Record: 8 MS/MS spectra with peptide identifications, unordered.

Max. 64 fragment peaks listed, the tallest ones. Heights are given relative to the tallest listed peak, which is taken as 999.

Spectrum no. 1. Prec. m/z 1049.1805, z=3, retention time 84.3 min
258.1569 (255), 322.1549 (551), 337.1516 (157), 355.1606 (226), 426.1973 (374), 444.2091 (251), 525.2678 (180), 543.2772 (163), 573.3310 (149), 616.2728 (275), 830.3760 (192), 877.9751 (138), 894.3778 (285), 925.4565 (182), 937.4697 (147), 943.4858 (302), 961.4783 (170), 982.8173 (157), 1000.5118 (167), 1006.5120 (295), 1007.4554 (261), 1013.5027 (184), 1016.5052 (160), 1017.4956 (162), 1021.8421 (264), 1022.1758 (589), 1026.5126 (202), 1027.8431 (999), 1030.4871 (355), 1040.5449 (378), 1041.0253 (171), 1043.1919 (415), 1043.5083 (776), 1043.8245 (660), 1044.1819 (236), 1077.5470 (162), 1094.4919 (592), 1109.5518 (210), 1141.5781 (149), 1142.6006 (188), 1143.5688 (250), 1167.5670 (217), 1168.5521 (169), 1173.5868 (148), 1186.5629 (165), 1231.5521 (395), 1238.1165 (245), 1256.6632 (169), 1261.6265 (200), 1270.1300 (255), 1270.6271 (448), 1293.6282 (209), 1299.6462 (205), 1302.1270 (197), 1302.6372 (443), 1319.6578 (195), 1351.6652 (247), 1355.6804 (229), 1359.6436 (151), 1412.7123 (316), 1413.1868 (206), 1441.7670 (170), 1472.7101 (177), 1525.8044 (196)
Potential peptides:
1) EAATAVEQEKEILLEM[+15.9949]IHSIQNSQDM[+15.9949]R, probability 0.90
Monoisotopic mass: 3144.5067 Da; Precursor mass error: +4.1 ppm; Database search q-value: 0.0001
Labelled peaks: 1027.8431 precursor-CH4SO+++, 1043.5083 precursor-NH3+++, 1094.4919 y9+, 322.1549 y2+, 1270.6271 y21-CH4SO++ M+1, 1302.6372 y21++ M+1, 1231.5521 y10+, 426.1973 b5-H2O+, 1030.4871 y9-CH4SO+, 1412.7123 b13+, 894.3778 y7+, 616.2728 y10++, 1007.4554 y8+, 258.1569 y2-CH4SO+, 1270.1300 y21-CH4SO++, 444.2091 b5+, 1351.6652 y22++, 355.1606 b4-H2O+, 1293.6282 y21-NH3++, 1299.6462 b12+, 1026.5126 b18++, 1302.1270 y21++, 1525.8044 b14+, 1319.6578 y22-CH4SO++, 830.3760 y7-CH4SO+, 525.2678 b6-H2O+, 1168.5521 b11-H2O+, 1186.5629 b11+, 543.2772 b6+, 1141.5781 y19-CH4SO++, 1173.5868 y19++

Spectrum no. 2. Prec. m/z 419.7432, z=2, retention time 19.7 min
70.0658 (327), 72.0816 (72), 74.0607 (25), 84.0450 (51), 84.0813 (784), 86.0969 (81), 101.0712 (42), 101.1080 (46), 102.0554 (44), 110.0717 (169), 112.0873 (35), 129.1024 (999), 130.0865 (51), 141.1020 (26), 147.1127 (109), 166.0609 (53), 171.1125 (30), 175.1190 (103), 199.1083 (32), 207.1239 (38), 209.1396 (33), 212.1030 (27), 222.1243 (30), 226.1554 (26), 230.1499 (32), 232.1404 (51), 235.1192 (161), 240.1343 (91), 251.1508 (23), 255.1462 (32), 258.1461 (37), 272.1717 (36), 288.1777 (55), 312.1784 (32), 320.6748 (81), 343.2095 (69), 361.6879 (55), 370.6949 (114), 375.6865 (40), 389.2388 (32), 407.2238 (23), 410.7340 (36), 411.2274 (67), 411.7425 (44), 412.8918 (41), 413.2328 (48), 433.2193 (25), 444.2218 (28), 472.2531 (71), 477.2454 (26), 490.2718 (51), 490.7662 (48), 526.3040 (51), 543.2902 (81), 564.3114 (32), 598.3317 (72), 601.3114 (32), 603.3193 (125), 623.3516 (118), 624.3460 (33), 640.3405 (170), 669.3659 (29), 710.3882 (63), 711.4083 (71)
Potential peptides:
1) KSPHLEK, probability 0.99
Monoisotopic mass: 837.4709 Da; Precursor mass error: +1.2 ppm; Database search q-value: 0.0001
Labelled peaks: 129.1024 y1-H2O+, 84.0813 immonium K-NH3, 70.0658 immonium P, 110.0717 immonium H, 623.3516 y5+, 147.1127 y1+, 86.0969 immonium L/I, 411.2274 precursor-NH3++, 710.3882 y6+, 84.0450 immonium E-H2O, 130.0865 y1-NH3+, 526.3040 y4+, 101.1080 a1+, 102.0554 immonium E, 258.1461 y2-H2O+, 410.7340 precursor-H2O++, 199.1083 b2-NH3+, 312.1784 y5++, 389.2388 y3+, 477.2454 PHLE internal, 433.2193 b4-NH3+

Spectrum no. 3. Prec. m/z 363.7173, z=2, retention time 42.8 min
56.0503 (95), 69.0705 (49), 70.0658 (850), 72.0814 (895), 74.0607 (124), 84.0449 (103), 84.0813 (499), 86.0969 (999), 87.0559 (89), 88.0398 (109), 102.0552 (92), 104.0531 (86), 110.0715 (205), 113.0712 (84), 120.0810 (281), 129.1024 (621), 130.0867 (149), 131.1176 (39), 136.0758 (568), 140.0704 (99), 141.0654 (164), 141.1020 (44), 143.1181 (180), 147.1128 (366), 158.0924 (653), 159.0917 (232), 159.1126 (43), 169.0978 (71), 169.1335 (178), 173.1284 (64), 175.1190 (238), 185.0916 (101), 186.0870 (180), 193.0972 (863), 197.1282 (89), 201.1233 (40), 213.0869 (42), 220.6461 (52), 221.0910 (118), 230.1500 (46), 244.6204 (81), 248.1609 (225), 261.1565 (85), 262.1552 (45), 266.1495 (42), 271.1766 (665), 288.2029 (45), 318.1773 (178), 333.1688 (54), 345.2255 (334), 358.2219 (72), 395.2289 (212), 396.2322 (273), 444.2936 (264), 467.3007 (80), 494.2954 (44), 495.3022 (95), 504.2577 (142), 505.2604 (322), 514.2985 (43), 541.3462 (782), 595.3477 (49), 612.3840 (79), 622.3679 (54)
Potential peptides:
1) NAPVGIR, probability 0.99
Monoisotopic mass: 725.4184 Da; Precursor mass error: +2.2 ppm; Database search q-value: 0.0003
Labelled peaks: 86.0969 immonium L/I, 72.0814 immonium V, 70.0658 immonium P, 541.3462 y5+, 271.1766 y5++, 158.0924 a2+, 345.2255 y3+, 444.2936 y4+, 175.1190 y1+, 186.0870 b2+, 169.1335 PV-CO internal, 87.0559 a1+, 197.1282 PV internal, 612.3840 y6+, 169.0978 AP internal, 288.2029 y2+, 141.1020 AP-CO internal

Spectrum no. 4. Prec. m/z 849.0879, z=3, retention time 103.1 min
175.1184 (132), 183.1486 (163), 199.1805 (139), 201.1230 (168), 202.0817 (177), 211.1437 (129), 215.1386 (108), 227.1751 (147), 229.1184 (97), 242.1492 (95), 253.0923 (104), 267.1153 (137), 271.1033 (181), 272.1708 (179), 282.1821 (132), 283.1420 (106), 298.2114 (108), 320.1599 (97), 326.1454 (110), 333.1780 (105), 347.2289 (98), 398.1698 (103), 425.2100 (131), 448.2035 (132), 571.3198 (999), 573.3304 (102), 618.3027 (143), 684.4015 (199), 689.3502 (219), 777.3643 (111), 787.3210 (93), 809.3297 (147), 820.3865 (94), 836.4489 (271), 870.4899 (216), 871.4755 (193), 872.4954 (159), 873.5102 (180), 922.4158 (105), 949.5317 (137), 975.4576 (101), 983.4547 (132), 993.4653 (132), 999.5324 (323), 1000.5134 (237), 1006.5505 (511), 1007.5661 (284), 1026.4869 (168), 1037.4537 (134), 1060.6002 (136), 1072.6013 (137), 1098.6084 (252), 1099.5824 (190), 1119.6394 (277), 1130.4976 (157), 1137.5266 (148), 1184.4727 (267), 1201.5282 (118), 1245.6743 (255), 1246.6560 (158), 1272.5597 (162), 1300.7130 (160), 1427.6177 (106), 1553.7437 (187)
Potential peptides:
1) MYDYHVLDM[+15.9949]IELGIENFVSLK, probability 0.90
Monoisotopic mass: 2544.2280 Da; Precursor mass error: +5.4 ppm; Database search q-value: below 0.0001
Labelled peaks: 1006.5505 y9+, 1119.6394 y10+, 836.4489 y7+, 1184.4727 b9+, 809.3297 b6+, 267.1153 a2+, 949.5317 y8+, 1037.4537 b8+, 215.1386 y4-NH3++, 922.4158 b7+, 347.2289 y3+

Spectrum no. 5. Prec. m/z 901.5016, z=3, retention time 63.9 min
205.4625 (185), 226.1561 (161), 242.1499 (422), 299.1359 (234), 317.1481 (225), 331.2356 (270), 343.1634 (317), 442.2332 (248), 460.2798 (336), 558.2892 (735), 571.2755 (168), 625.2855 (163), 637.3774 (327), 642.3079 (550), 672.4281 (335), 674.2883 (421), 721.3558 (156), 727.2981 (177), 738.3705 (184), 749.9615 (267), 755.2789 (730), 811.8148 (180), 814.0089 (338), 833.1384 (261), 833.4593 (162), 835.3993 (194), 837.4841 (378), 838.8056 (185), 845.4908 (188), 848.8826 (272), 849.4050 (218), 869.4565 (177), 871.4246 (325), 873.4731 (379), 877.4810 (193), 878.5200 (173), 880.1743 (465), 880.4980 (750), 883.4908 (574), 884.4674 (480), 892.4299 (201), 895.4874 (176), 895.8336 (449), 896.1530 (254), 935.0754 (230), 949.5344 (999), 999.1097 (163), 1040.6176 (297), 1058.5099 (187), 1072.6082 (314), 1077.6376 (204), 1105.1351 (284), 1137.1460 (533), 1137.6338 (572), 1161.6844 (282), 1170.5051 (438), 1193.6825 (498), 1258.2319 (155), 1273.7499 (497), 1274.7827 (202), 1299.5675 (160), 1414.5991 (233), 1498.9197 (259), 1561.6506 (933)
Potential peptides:
1) STQLEM[+15.9949]QLEKPKPVKPVTFSTGIK, probability 0.90
Monoisotopic mass: 2701.4724 Da; Precursor mass error: +3.9 ppm; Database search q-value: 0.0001
Labelled peaks: 949.5344 y9+, 642.3079 b11-H2O++, 1137.1460 y20++, 1193.6825 y21++, 1273.7499 y12+, 880.1743 precursor-CH4SO+++, 895.8336 precursor-NH3+++, 814.0089 y15++, 637.3774 y12++, 1072.6082 y19++, 1040.6176 y19-CH4SO++, 1105.1351 y20-CH4SO++, 1161.6844 y21-CH4SO++, 749.9615 y14++, 1498.9197 y14+, 299.1359 b3-H2O+, 935.0754 y17++, 317.1481 b3+, 1077.6376 y10+, 877.4810 b15++, 1058.5099 b9-H2O+, 838.8056 y22+++, 895.4874 precursor-H2O+++, 878.5200 y16++, 999.1097 y18++

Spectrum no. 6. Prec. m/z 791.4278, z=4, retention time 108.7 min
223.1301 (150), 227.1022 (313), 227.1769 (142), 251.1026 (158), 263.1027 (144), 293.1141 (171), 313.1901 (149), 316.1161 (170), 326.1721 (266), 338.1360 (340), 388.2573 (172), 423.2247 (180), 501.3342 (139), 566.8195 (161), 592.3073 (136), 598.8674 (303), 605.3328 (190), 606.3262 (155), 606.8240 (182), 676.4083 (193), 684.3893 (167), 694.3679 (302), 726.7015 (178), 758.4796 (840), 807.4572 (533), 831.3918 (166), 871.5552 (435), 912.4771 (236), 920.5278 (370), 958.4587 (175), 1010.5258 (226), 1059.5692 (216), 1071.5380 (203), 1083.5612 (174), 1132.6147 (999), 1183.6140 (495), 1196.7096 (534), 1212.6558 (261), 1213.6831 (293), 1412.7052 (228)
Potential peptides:
1) LMGHLGVVLYEYLGEEYPEVLGSILGALK, probability 0.90
Monoisotopic mass: 3161.6723 Da; Precursor mass error: +3.1 ppm; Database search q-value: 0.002
Labelled peaks: 758.4796 y8+, 1196.7096 y12+, 807.4572 b8+, 871.5552 y9+, 920.5278 b9+, 598.8674 y12++, 326.1721 PEV internal, 1212.6558 b11+, 606.8240 b11++, 388.2573 y4+, 316.1161 GEE internal, 501.3342 y5+

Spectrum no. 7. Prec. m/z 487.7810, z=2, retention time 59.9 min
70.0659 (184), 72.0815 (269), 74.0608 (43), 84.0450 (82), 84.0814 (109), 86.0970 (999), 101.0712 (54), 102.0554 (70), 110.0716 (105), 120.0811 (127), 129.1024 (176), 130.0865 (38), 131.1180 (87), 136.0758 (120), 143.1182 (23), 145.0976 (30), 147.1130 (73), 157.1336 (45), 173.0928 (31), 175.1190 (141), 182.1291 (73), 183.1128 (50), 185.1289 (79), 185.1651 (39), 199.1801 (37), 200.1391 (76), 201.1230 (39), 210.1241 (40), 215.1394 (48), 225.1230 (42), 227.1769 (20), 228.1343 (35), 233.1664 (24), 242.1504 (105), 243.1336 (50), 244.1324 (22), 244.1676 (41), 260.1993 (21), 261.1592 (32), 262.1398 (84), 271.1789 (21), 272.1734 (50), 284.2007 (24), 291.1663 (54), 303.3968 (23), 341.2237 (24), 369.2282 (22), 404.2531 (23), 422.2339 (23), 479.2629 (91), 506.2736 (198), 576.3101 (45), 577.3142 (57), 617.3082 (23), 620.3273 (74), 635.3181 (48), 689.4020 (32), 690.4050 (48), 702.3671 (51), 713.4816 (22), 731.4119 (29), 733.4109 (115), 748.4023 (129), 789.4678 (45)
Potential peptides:
1) LQISELSGK, probability 0.99
Monoisotopic mass: 973.5444 Da; Precursor mass error: +3.1 ppm; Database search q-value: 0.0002
Labelled peaks: 86.0970 immonium L/I, 129.1024 y1-H2O+, 733.4109 y7+, 84.0814 immonium K-NH3, 242.1504 b2+, 479.2629 precursor-NH3++, 84.0450 immonium E-H2O, 620.3273 y6+, 147.1130 y1+, 102.0554 immonium E, 101.0712 immonium Q, 291.1663 y3+, 225.1230 b2-NH3+, 130.0865 y1-NH3+, 404.2531 y4+, 422.2339 y8-H2O++

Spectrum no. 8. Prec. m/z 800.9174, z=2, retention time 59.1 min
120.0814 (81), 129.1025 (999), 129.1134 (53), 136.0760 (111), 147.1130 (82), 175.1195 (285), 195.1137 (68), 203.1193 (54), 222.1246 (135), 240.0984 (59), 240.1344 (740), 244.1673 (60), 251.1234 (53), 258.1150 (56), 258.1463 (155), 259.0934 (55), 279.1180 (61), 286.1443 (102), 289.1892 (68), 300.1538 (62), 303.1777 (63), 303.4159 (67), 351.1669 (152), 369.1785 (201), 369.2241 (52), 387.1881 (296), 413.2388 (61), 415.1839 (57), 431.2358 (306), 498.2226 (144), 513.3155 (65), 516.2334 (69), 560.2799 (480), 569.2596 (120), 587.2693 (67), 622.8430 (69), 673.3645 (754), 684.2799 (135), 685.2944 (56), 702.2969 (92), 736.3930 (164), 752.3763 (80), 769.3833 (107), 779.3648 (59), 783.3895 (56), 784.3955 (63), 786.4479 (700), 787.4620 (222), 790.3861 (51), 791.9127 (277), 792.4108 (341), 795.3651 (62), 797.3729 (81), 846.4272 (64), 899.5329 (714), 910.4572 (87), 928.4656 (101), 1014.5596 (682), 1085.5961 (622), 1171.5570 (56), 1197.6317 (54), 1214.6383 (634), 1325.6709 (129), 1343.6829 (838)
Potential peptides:
1) EKEEADLLLEQQR, probability 0.99
Monoisotopic mass: 1599.8104 Da; Precursor mass error: +6.1 ppm; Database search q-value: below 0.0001
Labelled peaks: 1343.6829 y11+, 673.3645 y5+, 240.1344 b2-H2O+, 899.5329 y7+, 786.4479 y6+, 1014.5596 y8+, 1214.6383 y10+, 1085.5961 y9+, 560.2799 y4+, 792.4108 precursor-H2O++ M+1, 431.2358 y3+, 387.1881 b3+, 175.1195 y1+, 791.9127 precursor-H2O++, 369.1785 b3-H2O+, 736.3930 y12++, 258.1463 b2+, 498.2226 b4-H2O+, 684.2799 b6-H2O+, 1325.6709 y11-H2O+, 569.2596 b5-H2O+, 928.4656 b8+, 702.2969 b6+, 910.4572 b8-H2O+, 797.3729 b7-H2O+, 516.2334 b4+, 587.2693 b5+, 303.1777 y2+, 300.1538 ADL internal, 413.2388 ADLL internal, 259.0934 EE internal, 129.1134 immonium R

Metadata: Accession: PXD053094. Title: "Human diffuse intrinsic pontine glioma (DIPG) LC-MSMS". Taxonomy: Homo sapiens. The sample: material: anti-Flag immunoprecipitate from whole-cell lysate; extract: Flag affinity pull-down, SDS-PAGE gel bands. The proteins underwent trypsin digestion. Measured on Q Exactive HF (HCD).